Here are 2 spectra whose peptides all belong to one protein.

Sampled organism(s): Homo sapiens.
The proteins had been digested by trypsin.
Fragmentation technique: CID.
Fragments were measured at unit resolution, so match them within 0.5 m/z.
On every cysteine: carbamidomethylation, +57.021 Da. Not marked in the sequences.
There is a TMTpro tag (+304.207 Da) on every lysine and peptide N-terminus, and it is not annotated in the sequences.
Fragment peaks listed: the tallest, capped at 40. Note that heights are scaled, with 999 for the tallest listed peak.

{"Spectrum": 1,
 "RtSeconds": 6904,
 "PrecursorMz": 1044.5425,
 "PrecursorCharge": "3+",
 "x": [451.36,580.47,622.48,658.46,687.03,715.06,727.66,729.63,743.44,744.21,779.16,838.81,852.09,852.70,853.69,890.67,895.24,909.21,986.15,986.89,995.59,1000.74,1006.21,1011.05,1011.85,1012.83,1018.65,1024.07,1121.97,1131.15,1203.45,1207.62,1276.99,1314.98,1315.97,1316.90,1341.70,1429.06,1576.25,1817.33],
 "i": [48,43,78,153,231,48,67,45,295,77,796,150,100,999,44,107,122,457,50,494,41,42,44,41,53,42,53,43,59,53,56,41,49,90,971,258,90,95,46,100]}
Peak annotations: y2 +EK = 580.47 | y3 +F = 727.66 | y4 +Y = 890.67 | y8 = 1315.97 | y8 2+ = 658.46 | y9 +I = 1429.06 | y9 2+ = 715.06 | y10 +F = 1576.25 | b6 = 1000.74 | b8 2+ +QD = 622.48 | b9 2+ +E = 687.03 | b10 2+ +I = 743.44 | b11 2+ +A = 779.16 | b12 2+ +F = 852.70 | b13 +I = 1817.33 | b13 2+ = 909.21 | b17 2+ = 1121.97 | b18 2+ +Y = 1203.45 | b19 2+ +F = 1276.99 | y8 13C = 1316.90
Peptide call: HACVEVQDEIAFIPNDVYFEK
Probability correct: 99%

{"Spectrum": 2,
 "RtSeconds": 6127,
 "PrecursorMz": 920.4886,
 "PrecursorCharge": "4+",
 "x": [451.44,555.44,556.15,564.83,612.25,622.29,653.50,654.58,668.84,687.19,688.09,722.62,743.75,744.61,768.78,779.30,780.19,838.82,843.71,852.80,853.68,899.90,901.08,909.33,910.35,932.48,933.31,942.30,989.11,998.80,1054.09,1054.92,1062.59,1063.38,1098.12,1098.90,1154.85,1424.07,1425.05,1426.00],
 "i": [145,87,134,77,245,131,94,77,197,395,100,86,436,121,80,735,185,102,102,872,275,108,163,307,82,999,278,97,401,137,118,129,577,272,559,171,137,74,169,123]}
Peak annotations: y1 +K = 451.44 | y3 +KD = 998.80 | y10 2+ = 932.48 | b8 2+ = 622.29 | b9 2+ +E = 687.19 | b10 2+ +I = 743.75 | b11 2+ +A = 779.30 | b12 2+ +F = 852.80 | b13 2+ +I = 909.33 | b12-H2O 2+ = 843.71
Peptide call: HACVEVQDEIAFIPNDVYFEKDK
Probability correct: 99%

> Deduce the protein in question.
DNA mismatch repair protein Msh2 (MSH2, P43246).

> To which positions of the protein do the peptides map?
HACVEVQDEIAFIPNDVYFEK (639-659), HACVEVQDEIAFIPNDVYFEKDK (639-661).

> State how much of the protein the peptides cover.
2% of the sequence (23 out of 934 residues).